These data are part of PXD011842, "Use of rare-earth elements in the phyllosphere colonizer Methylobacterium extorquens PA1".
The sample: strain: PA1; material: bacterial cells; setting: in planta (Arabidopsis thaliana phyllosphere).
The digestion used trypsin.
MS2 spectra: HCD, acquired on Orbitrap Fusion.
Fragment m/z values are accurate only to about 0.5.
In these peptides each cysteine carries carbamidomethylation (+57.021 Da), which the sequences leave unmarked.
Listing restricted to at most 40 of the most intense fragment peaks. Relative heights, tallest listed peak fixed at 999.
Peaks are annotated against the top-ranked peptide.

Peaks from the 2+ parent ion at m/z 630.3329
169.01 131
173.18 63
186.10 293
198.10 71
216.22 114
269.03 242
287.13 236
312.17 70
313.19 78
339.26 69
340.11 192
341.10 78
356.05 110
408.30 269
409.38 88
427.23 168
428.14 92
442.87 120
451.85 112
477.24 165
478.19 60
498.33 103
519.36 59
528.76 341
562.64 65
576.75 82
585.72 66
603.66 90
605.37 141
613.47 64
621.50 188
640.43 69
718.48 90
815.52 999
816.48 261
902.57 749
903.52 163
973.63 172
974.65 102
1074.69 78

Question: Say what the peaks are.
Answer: y5+ 477.24, y6+ 605.37, y7+ 718.48, y8+ 815.52, y8++ 408.30, y9+ 902.57, y9++ 451.85, y10+ 973.63, y11+ 1074.69, b2+ 186.10, b3+ 287.13, y11-H2O++ 528.76, b2-NH3+ 169.01, b3-H2O+ 269.03, b4-H2O+ 340.11, b5-H2O+ 427.23, prec-H2O++ 621.50, y5+ 13C 478.19, y8+ 13C 816.48, y9+ 13C 903.52, y10+ 13C 974.65

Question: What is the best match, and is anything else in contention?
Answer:
1. ANTASPLQTTGAK	firm

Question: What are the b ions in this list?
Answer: b2 and b3.

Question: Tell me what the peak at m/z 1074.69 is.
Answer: The ion y11+ accounts for m/z 1074.69: the last 11 residues (TASPLQTTGAK), charge 1+.

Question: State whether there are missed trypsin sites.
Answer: No missed cleavages.

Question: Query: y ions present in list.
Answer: y5, y6, y7, y8, y9, y10 and y11.